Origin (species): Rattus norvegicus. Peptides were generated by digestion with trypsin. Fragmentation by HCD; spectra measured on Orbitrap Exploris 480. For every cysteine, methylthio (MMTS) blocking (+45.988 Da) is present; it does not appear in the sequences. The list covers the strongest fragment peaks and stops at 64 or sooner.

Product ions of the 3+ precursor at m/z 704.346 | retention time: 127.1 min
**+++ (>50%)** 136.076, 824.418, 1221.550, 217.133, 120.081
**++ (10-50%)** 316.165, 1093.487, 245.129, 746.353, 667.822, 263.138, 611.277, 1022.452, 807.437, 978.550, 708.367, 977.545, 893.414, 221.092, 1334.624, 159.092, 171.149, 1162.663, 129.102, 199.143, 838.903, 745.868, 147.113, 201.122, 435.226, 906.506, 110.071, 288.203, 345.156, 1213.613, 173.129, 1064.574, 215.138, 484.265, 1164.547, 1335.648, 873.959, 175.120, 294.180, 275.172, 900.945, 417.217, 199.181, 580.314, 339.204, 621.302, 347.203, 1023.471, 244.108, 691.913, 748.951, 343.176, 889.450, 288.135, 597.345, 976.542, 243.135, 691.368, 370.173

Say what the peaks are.
immonium H	110.071
immonium F	120.081
immonium Y	136.076
immonium W	159.092
y1	175.120
internal IT	215.138
b2	221.092
internal WG	244.108
internal TW	288.135
b3-H2O	316.165
internal WGV	343.176
internal TWG	345.156
y3	347.203
b4-H2O	417.217
b4	435.226
y4	484.265
y5-NH3	580.314
y5	597.345
y11++	611.277
b5	621.302
y12++	667.822
y14++	745.868
y6	746.353
y15++	838.903
y7	893.414
y8	1022.452
y9	1093.487
y10	1164.547
y11	1221.550
y12	1334.624

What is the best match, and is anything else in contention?
* YGITWGVLGAAEFCLHTAR	0.99

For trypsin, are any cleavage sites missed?
None were missed.

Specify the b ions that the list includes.
b2, b4 and b5.

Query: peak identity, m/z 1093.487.
m/z 1093.487 is identified as y9, representing the last 9 residues (AEFCLHTAR), charge 1+.